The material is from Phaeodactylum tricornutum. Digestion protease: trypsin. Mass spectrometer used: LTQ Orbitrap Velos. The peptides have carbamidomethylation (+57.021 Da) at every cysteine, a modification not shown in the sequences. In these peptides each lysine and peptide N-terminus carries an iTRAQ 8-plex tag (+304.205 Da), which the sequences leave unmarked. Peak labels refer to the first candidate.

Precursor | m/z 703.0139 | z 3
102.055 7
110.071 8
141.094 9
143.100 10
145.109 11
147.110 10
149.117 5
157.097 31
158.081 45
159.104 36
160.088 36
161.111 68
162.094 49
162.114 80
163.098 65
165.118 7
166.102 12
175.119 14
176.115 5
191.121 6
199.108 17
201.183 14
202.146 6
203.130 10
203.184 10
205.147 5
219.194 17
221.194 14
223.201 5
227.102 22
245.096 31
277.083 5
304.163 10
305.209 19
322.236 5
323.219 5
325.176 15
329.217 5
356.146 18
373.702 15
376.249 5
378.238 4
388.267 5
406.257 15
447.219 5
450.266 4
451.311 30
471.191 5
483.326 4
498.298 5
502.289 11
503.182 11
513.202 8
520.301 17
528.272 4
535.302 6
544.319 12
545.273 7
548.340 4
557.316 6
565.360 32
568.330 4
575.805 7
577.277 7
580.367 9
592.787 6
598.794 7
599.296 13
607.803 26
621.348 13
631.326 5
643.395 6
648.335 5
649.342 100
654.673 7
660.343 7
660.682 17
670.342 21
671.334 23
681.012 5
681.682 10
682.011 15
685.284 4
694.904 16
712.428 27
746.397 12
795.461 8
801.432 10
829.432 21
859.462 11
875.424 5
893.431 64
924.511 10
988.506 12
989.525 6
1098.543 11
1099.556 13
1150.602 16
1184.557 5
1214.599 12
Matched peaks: 102.055 immonium E | 305.209 whole tag | 356.146 int. PEE | 406.257 b1 | 471.191 int. EPM(+15.99)P | 502.289 b2-H2O | 503.182 int. M(+15.99)PEE | 520.301 b2 | 565.360 y2 | 575.805 y7-CH4SO^2+ | 598.794 y7-H2O^2+ | 599.296 y7-NH3^2+ | 607.803 y7^2+ | 621.348 a3 | 649.342 b3 | 681.682 precursor-CH4SO^3+ | 682.011 precursor-CH4SO^3+ iso1 | 712.428 y3 | 746.397 b4 | 795.461 y4-CH4SO | 829.432 b5-CH4SO | 859.462 y4 | 875.424 b5-H2O | 893.431 b5 | 924.511 y5-CH4SO | 988.506 y5 | 1150.602 y7-CH4SO | 1214.599 y7
Rank 1: TNEPM(+15.99)PEEM(+15.99)FNK
Probability correct: 99%
Close rivals: -
Chemical formula: C76[13C]14H143N21[15N]2O30S2; Calculated mass: 2106.0223 Da; Share of listed intensity explained: 34%; Backbone bonds with an ion: 9 of 11; Taxon: Phaeodactylum tricornutum; Measured neutral mass: 2106.020 Da